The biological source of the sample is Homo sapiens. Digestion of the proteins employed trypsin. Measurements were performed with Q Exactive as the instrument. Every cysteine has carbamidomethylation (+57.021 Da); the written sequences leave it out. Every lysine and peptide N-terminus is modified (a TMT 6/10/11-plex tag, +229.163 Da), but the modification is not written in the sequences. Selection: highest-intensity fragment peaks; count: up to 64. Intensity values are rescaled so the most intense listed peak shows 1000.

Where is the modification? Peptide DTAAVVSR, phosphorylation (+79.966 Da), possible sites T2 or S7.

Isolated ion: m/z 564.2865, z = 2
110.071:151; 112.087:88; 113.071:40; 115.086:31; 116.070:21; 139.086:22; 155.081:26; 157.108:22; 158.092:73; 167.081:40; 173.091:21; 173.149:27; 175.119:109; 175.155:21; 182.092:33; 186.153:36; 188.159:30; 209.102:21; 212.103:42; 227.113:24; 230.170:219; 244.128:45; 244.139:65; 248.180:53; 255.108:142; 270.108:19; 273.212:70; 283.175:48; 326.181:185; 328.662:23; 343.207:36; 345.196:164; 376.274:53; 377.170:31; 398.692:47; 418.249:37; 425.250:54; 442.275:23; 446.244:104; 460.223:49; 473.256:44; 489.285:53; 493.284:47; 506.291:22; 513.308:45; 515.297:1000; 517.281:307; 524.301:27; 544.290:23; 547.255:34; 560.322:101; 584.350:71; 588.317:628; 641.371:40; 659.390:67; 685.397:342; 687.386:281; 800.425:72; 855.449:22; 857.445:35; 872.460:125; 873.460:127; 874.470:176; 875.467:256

Placement on S7 fits b3 at 517.281, b4 at 588.317 and b5 at 687.386; placement on T2 does not. Site assignment: S7 (DTAAVVS[Phospho]R).

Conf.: high
Annotation: 112.087 is immonium R-NH3, 155.081 is internal-TA-H2O, 157.108 is y1-H2O, 158.092 is y1-NH3, 173.091 is internal-TA, 175.119 is y1, 230.170 is cleaved tag, 244.128 is internal-TAA, 244.139 is y2-H3PO4, 343.207 is y3-H3PO4, 345.196 is b1, 418.249 is a2, 442.275 is y4-H3PO4, 446.244 is b2, 489.285 is a3, 513.308 is y5-H3PO4, 515.297 is precursor-H3PO4++, 517.281 is b3, 560.322 is a4, 584.350 is y6-H3PO4, 588.317 is b4, 659.390 is a5, 685.397 is y7-H3PO4, 687.386 is b5